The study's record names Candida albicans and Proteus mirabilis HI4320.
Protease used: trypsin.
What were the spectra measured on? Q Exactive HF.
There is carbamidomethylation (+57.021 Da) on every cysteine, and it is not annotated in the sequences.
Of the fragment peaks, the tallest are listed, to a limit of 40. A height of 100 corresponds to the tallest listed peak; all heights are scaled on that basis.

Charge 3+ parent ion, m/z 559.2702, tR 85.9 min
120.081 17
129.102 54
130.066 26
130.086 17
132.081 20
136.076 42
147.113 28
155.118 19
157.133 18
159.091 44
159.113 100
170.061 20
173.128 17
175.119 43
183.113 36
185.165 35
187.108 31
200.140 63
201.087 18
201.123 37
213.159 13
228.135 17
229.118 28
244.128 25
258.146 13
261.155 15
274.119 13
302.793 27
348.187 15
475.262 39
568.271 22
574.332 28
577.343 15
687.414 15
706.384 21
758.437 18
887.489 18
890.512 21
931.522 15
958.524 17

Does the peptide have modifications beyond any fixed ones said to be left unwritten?
No, there is none to report.

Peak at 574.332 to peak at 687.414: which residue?
The interval measures 113.082 and matches leucine or isoleucine (L/I), residue mass 113.084.

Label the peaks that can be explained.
[(175.119, "y1"), (475.262, "y4"), (574.332, "y5"), (687.414, "y6"), (758.437, "y7"), (887.489, "y8"), (958.524, "y9"), (228.135, "b2"), (200.140, "a2")]

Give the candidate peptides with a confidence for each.
1. NLMDDEAEALVGKDR - 99%

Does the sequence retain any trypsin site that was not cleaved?
1 left uncut: after K13.

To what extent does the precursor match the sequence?
Referenced to the computed m/z of 559.2700, the error is +0.3 ppm.

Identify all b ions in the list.
b2.